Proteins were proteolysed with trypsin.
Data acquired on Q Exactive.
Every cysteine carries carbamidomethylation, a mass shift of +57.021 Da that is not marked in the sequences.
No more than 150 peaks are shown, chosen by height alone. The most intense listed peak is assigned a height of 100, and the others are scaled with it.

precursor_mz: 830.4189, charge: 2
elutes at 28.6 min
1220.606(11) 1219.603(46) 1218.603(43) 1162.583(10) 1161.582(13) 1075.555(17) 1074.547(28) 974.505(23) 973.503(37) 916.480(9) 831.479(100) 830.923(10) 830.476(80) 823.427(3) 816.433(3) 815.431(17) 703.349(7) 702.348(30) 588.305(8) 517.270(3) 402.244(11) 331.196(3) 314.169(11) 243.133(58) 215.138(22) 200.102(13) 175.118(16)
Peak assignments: 175.118 = y1 +R; 402.244 = y3 +NI; 517.270 = y4 +D; 588.305 = y5 +A; 702.348 = y6 +N; 815.431 = y7 +L; 916.480 = y8 +T; 973.503 = y9 +G; 1074.547 = y10 +T; 1161.582 = y11 +S; 1218.603 = y12 +G; 243.133 = b2 +LE; 314.169 = b3 +A; 215.138 = a2; 200.102 = internal-AQ; 703.349 = y6 isotope; 816.433 = y7 isotope; 974.505 = y9 isotope; 1075.555 = y10 isotope; 1162.583 = y11 isotope; 1219.603 = y12 isotope; 1220.606 = y12 2nd isotope
Possible sequences:
1. LEAQGSTGTLNADNIR | 0.99
Modified residues: none
Chemical formula: C67H114N22O27
Mass error: +0.5 ppm
Share of listed intensity explained: 69%
Backbone bonds with an ion: 13 of 15
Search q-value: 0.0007
Neutral mass: 1658.823 Da